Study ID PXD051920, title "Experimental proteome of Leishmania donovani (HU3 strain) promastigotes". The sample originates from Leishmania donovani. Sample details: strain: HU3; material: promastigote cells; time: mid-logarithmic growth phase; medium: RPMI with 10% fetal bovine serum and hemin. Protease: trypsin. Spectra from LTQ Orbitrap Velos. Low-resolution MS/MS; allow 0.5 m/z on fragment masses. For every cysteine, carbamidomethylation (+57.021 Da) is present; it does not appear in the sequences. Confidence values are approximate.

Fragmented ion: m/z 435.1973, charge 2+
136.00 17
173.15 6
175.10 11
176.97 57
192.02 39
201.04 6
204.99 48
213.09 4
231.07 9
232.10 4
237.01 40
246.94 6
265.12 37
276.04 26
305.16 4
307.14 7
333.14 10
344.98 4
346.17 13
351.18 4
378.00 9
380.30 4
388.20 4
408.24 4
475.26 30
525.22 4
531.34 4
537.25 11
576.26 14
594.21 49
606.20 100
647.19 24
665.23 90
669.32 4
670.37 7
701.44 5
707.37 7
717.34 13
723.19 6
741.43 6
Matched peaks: a2 176.97; b2 204.99; b3 276.04; a4 305.16; y2 307.14; b4 333.14; y4 537.25; y5-H2O 576.26; y5 594.21; y6-H2O 647.19; y6 665.23; b7 723.19
Leading candidate: GFAGTECK
Match confidence: near certain, 99%
Modified residues: only the fixed ones
Theoretical neutral mass: 868.3749 Da
Precursor error: +5.9 ppm
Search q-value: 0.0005
Order not fixed by the main ion series: G1-F2, T5-E6